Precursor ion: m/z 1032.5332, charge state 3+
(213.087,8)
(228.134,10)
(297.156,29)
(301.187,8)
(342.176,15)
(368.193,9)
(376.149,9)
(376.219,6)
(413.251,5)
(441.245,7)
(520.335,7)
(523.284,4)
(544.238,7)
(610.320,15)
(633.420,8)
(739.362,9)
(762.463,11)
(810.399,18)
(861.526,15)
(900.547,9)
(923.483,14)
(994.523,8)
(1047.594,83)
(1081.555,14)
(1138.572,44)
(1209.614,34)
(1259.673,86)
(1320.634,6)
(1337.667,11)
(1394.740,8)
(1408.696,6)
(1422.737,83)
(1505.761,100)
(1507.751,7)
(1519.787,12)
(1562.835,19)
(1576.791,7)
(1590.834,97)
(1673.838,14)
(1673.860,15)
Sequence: RIIHLEVGEPDYPAPAQAGSALAESFTQK (0.99)
Mods: none; Chemical formula: C138H215N37O44; Precursor mass error: +1.7 ppm; Cleavages seen: 21 of 28; Protein match: Aminotransferase (aspC, A0A060HHE7); Taxon: Nitrososphaera viennensis; Observed mass: 3094.578 Da; Order not shown by the fragments: R1-H4, G8-E9, P10-D11, T27-K29
Peak identities:
376.219,y3+
523.284,y4+
610.320,y5+
739.362,y6+
810.399,y7+
923.483,y8+
994.523,y9+
1081.555,y10+
1138.572,y11+
1209.614,y12+
1337.667,y13+
1408.696,y14+
1505.761,y15+
1576.791,y16+
1673.838,y17+
520.335,b4+
633.420,b5+
762.463,b6+
861.526,b7+
1047.594,b9+
1259.673,b11+
1422.737,b12+
1519.787,b13+
1590.834,b14+
1320.634,y13-NH3+
900.547,b8-H2O+
1394.740,a12+
1562.835,a14+
213.087,internal-PD
297.156,internal-PAQ
368.193,internal-APAQ
376.149,internal-PDY
544.238,internal-PDYPA

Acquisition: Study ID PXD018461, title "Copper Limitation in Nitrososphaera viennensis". Source species: Nitrososphaera viennensis EN76. Recorded for this sample: strain: EN76; material: cells; treatment: copper limitation (TETA chelator); time: 13 days; extract: TRIzol protein extract. Digested with trypsin. Run on Q Exactive Plus. Peaks come from MaxQuant's processed lists, in which most multiply charged fragments are given as 1+.